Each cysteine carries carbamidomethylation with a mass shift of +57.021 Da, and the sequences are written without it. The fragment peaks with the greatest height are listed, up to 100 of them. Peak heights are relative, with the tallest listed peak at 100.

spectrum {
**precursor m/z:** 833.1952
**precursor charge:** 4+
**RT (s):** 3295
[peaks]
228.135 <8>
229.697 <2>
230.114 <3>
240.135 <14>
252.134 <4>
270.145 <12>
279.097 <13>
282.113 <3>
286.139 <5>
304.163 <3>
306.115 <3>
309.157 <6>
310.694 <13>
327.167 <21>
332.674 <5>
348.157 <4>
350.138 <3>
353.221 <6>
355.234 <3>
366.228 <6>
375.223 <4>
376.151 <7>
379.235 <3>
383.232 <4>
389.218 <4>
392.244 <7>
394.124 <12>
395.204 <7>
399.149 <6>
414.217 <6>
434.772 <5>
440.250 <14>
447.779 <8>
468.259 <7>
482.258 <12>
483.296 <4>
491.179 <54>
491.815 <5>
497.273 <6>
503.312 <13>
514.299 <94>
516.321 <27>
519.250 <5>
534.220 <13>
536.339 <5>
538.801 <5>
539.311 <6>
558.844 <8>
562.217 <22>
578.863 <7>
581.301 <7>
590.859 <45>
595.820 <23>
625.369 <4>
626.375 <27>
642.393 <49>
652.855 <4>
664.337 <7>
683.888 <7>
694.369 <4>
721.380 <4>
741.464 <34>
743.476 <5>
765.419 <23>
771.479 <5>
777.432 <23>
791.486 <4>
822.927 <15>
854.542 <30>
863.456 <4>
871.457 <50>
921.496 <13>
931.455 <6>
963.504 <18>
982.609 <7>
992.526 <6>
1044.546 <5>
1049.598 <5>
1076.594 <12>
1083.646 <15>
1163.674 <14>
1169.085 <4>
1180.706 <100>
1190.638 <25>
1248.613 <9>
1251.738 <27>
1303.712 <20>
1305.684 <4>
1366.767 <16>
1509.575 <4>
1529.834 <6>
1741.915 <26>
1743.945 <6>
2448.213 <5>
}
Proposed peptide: EGVPTAISHGLWLNIPDYDAPTQLVKPLER
Probability correct: 0.99
Not ruled out: none found
PTMs: none
Calculated monoisotopic mass: 3328.7456 Da
Order not fixed by the main ion series: E1-V3, P4-I15, P27-L28, E29-R30
Matched peaks:
  228.14 LN internal
  230.11 TQ internal
  252.13 PTA-18 internal
  270.15 PTA internal
  279.10 DY internal
  286.14 b3
  304.16 y2
  309.16 PTQ-18 internal
  327.17 PTQ internal
  376.15 PDY internal
  383.23 PTAI internal
  394.12 DYD internal
  395.20 ISHG internal
  440.25 PTQL internal
  483.30 y8-17^2
  491.18 PDYD internal
  491.82 y8^2
  497.27 y4-17
  514.30 y4
  562.22 PDYDA internal
  581.30 y15^3
  590.86 y10^2
  625.37 y5-17
  626.38 y11^2
  642.39 y5
  683.89 y12^2
  741.46 y6
  765.42 y13^2
  822.93 y14^2
  854.54 y7
  871.46 y15^2
  931.46 b10-18
  982.61 y8
  1044.55 b11-18
  1083.65 y9
  1163.67 y10-17
  1180.71 y10
  1251.74 y11
  1366.77 y12
  1529.83 y13
  1741.92 y15

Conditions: The sample derives from Glycine max. Experimental condition: strain: Williams 82; material: stem; genotype: GmIFS2-YFP transgenic; treatment: Sclerotinia sclerotiorum infection; extract: anti-GFP co-immunoprecipitation. enzyme=trypsin. The spectra were recorded on Q Exactive.